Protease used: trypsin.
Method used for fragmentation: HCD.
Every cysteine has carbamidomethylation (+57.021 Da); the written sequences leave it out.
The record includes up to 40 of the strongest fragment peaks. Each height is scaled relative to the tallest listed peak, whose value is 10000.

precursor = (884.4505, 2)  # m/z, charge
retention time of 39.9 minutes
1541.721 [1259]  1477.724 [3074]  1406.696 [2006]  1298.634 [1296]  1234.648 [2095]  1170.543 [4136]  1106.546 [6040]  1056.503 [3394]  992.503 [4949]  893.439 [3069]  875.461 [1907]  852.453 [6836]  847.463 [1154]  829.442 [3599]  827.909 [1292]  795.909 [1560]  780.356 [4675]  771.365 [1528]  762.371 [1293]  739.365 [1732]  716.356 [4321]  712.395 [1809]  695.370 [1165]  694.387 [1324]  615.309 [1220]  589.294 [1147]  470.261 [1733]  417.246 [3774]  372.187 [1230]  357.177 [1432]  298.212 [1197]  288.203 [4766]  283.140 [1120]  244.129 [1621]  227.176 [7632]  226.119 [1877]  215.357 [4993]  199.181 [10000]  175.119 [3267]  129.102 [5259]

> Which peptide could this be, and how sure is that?
ILAGDKNYITM[+15.9949]DELR
Estimated probability: 0.99

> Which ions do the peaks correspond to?
175.12 (y1); 288.20 (y2); 417.25 (y3); 780.36 (y6); 893.44 (y7); 1056.50 (y8); 1170.54 (y9); 1298.63 (y10); 1541.72 (y13); 771.37 (y13++); 827.91 (y14++); 227.18 (b2); 298.21 (b3); 470.26 (b5); 712.40 (b7); 875.46 (b8); 615.31 (y5-CH4SO); 716.36 (y6-CH4SO); 829.44 (y7-CH4SO); 992.50 (y8-CH4SO); 1106.55 (y9-CH4SO); 1234.65 (y10-CH4SO); 1406.70 (y12-CH4SO); 1477.72 (y13-CH4SO); 739.37 (y13-CH4SO++); 795.91 (y14-CH4SO++); 694.39 (b7-H2O); 695.37 (b7-NH3); 199.18 (a2); 847.46 (a8); 852.45 (precursor-CH4SO++); 244.13 (DK internal); 357.18 (LAGD internal); 372.19 (AGDK internal)

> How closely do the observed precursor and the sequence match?
The calculated m/z comes out at 884.4509, for an error of -0.5 ppm.